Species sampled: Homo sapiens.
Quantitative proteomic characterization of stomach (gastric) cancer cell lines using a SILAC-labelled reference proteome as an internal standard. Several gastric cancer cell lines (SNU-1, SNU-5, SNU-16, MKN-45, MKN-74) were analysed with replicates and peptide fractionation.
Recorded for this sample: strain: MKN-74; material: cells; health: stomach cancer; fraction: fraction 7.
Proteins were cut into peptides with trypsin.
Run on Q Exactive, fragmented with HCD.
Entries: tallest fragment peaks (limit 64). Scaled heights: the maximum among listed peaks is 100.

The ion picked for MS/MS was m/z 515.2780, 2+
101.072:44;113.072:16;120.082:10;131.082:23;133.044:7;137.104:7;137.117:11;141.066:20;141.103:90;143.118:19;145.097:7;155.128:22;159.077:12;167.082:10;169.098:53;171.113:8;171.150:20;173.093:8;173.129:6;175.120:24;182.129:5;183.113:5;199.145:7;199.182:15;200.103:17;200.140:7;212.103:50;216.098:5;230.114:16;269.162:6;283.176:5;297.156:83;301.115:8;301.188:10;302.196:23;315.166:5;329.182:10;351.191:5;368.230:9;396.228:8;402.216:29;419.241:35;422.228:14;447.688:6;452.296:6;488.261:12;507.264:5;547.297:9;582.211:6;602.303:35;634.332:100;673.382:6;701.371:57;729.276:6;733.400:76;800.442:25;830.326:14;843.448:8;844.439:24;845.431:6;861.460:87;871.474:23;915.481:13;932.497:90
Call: GTAVVNGEFK[+8.0142]
Confidence in the match: very strong, 98%
PTMs: a heavy SILAC label on K10
Precursor error: +3.1 ppm
Bond coverage: 7 of 9
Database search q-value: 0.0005
Organism: Homo sapiens
Order taken from the database: G1-T2, G7-E8
Labelled peaks: 155.128 -> y_1+; 302.196 -> y_2+; 488.261 -> y_4+; 602.303 -> y_5+; 701.371 -> y_6+; 351.191 -> y_6++; 800.442 -> y_7+; 871.474 -> y_8+; 159.077 -> b_2+; 230.114 -> b_3+; 329.182 -> b_4+; 137.117 -> y_1-H2O+; 141.066 -> b_2-H2O+; 212.103 -> b_3-H2O+; 131.082 -> a_2+; 301.188 -> a_4+; 301.115 -> int(NGE); 120.082 -> F immonium
Apparently also in the isolation window: PAQVSQPFR, charge 2, m/z 515.28; its peaks: 169.098 -> b_2+; 175.120 -> y_1+; 297.156 -> b_3+; 396.228 -> b_4+; 419.241 -> y_3+; 547.297 -> y_4+; 634.332 -> y_5+; 733.400 -> y_6+; 861.460 -> y_7+; 932.497 -> y_8+